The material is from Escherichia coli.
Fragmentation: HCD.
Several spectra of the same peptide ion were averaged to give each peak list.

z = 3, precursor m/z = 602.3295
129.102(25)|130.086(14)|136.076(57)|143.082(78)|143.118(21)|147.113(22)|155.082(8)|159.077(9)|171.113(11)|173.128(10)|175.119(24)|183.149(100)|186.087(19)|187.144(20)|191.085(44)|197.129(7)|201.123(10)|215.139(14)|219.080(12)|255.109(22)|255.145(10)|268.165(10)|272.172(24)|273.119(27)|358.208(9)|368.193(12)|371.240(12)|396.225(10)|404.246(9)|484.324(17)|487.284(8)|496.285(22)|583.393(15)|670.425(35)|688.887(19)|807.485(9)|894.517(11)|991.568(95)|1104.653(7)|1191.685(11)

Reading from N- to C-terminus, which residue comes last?
Arginine, i.e. R.

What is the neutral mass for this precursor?
1803.967 Da, from (m/z − 1.00728) × 3.

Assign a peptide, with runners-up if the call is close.
SMPIGQSLPSHSVIVPR (confidence 99%)

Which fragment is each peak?
int(IG-CO) = 143.12, int(IG) = 171.11, int(SL-CO) = 173.13, y(1) = 175.12, int(GQ) = 186.09, a(2) = 191.09, int(VP) = 197.13, int(SL) = 201.12, b(2) = 219.08, int(GQS-H2O) = 255.11, y(2)-NH3 = 255.15, int(PIG) = 268.17, y(2) = 272.17, int(GQS) = 273.12, y(3) = 371.24, int(PIGQ) = 396.23, y(7) 2+ = 404.25, y(4) = 484.32, y(9)-H2O 2+ = 487.28, y(9) 2+ = 496.29, y(5) = 583.39, y(6) = 670.43, y(13) 2+ = 688.89, y(7) = 807.49, y(8) = 894.52, y(9) = 991.57, y(10) = 1104.65, y(11) = 1191.69